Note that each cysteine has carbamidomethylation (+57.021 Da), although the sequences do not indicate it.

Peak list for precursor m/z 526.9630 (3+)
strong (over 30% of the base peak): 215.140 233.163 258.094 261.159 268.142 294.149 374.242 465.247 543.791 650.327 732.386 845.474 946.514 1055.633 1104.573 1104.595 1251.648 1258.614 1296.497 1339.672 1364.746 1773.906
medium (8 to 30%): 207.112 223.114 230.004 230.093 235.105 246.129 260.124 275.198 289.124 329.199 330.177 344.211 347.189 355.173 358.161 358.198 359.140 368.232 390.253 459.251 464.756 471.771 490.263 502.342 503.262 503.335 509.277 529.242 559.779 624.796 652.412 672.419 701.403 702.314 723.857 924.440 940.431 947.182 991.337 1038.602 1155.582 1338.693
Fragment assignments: 215.140 = b2, 260.124 = SAT internal, 374.242 = y3, 464.756 = y8-H2O²⁺, 465.247 = y8-NH3²⁺, 502.342 = y4, 509.277 = y9²⁺, 543.791 = y10-H2O²⁺, 732.386 = y6, 845.474 = y7, 946.514 = y8, 1104.595 = y10, 1251.648 = y11, 1364.746 = y12
Ranked matches:
- TLLFSATLDDKVQK [99%]
PTMs: none
Chemical formula: C71H119N17O23
Theoretical neutral mass: 1577.8665 Da
Error: +0.4 ppm
Bond coverage: 9 of 13
Protein: ATP-dependent RNA helicase MSS116, mitochondrial (MSS116, P15424)
Location: 301-314

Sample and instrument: Species sampled: Saccharomyces cerevisiae. Sample details: material: mitochondria. enzyme=trypsin. These spectra were measured on impact II. These are deconvoluted peaks, so an ion of higher charge, the precursor included, can appear at its 1+ m/z.